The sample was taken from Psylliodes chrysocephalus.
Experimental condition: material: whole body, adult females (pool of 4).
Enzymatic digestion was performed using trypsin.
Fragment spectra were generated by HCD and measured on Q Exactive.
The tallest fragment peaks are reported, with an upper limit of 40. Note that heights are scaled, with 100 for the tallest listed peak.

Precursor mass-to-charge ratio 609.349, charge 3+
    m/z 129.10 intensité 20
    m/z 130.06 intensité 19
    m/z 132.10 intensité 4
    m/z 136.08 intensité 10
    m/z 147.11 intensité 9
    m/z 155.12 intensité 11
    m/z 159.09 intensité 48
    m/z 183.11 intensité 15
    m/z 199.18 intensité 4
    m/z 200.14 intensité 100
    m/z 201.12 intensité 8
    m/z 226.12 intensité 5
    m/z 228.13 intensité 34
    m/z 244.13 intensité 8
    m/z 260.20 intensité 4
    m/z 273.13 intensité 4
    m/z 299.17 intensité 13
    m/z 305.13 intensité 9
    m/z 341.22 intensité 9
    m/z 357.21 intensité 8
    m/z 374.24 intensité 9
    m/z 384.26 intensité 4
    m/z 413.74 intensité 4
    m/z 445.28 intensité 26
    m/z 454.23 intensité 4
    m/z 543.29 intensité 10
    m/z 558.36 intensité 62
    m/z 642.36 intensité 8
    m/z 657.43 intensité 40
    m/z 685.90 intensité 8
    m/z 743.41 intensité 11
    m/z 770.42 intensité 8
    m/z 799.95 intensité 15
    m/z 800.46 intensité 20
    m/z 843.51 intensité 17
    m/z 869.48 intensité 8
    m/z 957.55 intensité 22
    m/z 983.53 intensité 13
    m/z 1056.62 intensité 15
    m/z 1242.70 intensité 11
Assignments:
147.11 → y1 +K
260.20 → y2 +I
374.24 → y3 +N
445.28 → y4 +A
558.36 → y5 +L
657.43 → y6 +V
843.51 → y7 +W
957.55 → y8 +N
1056.62 → y9 +V
1242.70 → y10 +W
685.90 → y11^2 +K
743.41 → y12^2 +D
799.95 → y13^2 +L
228.13 → b2 +NL
341.22 → b3 +L
770.42 → b6 +DKW
869.48 → b7 +V
983.53 → b8 +N
129.10 → y1-18
357.21 → y3-17
413.74 → y7-17^2
200.14 → a2
244.13 → internal DK
299.17 → internal LAN
543.29 → internal LDKW
159.09 → W immonium
Proposed sequence: NLLDKWVNWVLANIK
Probability correct: 99%
Modifications: none
Calculated mass: 1825.0250 Da
Intensity explained: 81%
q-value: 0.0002
Protein match: Glycoside hydrolase family protein 48 (PSYICH_LOCUS14187, A0A9P0DCZ3)
Taxon: Psylliodes chrysocephalus
Measured neutral mass: 1825.025 Da
Residues the ladder does not order: N1-L2